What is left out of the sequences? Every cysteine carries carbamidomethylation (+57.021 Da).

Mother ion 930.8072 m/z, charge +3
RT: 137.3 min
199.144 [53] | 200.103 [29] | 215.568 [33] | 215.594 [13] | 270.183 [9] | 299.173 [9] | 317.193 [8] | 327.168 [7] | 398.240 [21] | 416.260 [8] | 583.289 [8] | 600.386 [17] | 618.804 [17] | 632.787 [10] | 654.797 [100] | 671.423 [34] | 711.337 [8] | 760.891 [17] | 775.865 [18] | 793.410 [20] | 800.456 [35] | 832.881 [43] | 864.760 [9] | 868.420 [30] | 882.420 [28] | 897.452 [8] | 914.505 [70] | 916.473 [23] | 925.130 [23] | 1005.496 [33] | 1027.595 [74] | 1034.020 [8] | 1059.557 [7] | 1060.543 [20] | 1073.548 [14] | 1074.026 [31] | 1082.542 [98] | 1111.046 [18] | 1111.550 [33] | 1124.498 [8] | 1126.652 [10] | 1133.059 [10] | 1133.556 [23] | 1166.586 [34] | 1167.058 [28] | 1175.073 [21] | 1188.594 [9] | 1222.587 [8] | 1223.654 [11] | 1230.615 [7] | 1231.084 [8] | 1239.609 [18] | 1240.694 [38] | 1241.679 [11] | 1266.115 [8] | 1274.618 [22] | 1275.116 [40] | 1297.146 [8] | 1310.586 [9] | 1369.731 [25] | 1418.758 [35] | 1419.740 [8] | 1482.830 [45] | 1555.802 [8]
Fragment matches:
ion	m/z
b(2)	199.144
internal AQ	200.103
b(3)	270.183
internal VAQ	299.173
y(3)	317.193
internal QTP	327.168
b(4)	398.240
y(4)	416.260
y(6)	600.386
y(7)	671.423
y(8)	800.456
y(25)³⁺	864.760
y(17)²⁺	882.420
y(9)	914.505
parent-NH3³⁺	925.130
y(19)²⁺	1005.496
y(10)	1027.595
y(20)²⁺	1034.020
y(21)-H2O²⁺	1073.548
y(21)-NH3²⁺	1074.026
y(21)²⁺	1082.542
y(11)	1126.652
y(22)²⁺	1133.059
y(22)²⁺+i	1133.556
y(23)-NH3²⁺	1188.594
y(12)-NH3	1223.654
y(12)	1240.694
y(13)	1369.731
y(14)	1482.830
Proposed sequence: VVAQQTPGFVGADLENVLNEAALVAAR + a calcium ion in place of two protons (+37.947 Da) (site open)
Match confidence: 90%
Organism: Streptococcus mutans; Precursor neutral mass: 2789.400 Da

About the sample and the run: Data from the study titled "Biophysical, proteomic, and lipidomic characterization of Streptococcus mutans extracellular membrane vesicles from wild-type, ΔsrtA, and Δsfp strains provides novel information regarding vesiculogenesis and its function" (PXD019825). Biological source: Streptococcus mutans serotype C. Sample conditions: material: cytoplasmic membrane; medium: Terleckyj defined medium; genotype: srtA deletion. Digest: trypsin. Instrument = Q Exactive HF.